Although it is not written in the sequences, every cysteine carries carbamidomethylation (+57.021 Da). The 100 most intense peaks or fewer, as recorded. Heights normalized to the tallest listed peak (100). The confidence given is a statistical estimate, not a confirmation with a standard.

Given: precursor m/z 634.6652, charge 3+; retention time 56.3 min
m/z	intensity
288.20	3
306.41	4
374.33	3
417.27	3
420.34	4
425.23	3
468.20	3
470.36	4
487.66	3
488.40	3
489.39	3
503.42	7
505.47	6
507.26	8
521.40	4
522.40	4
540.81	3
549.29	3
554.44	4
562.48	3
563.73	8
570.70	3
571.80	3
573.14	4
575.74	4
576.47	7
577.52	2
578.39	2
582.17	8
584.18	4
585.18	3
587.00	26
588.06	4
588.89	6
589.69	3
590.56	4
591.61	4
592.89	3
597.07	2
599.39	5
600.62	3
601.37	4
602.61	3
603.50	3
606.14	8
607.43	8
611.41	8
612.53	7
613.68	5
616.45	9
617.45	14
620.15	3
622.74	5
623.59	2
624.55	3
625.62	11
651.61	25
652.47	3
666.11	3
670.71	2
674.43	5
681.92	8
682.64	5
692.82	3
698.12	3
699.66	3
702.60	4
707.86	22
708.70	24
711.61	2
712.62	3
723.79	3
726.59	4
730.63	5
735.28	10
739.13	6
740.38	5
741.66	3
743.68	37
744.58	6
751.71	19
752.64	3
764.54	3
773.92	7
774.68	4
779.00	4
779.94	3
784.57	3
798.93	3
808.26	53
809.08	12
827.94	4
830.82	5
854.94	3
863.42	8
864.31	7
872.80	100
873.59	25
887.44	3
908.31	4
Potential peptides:
  SAEEALEYGLIDKILTH: 99%
Modifications: none | Precursor mass error: -2.3 ppm | Share of listed intensity explained: 39% | Backbone bonds with an ion: 7 of 16 | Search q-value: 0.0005 | From protein: ATP-dependent Clp protease proteolytic subunit (clpP, P80244) | Protein positions: 176-192 | Species: Bacillus subtilis | Termini: one end was not made by the enzyme
Peak annotations:
- 611.41: y5+
- 587.00: y10++
- 651.61: y11++
- 707.86: y12++
- 743.68: y13++
- 808.26: y14++
- 872.80: y15++
- 288.20: b3+
- 601.37: b6+
- 863.42: y15-H2O++

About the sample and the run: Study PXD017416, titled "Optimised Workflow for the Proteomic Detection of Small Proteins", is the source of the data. The sample material stems from Bacillus subtilis subsp. subtilis str. 168. Conditions of this sample: strain: 168 trp+; material: cells (intracellular proteins); extract: Arg-C digest; method: LTQ Orbitrap Elite, CID. Fragmentation | CID. Fragment masses are of low resolution, good to about 0.5 m/z.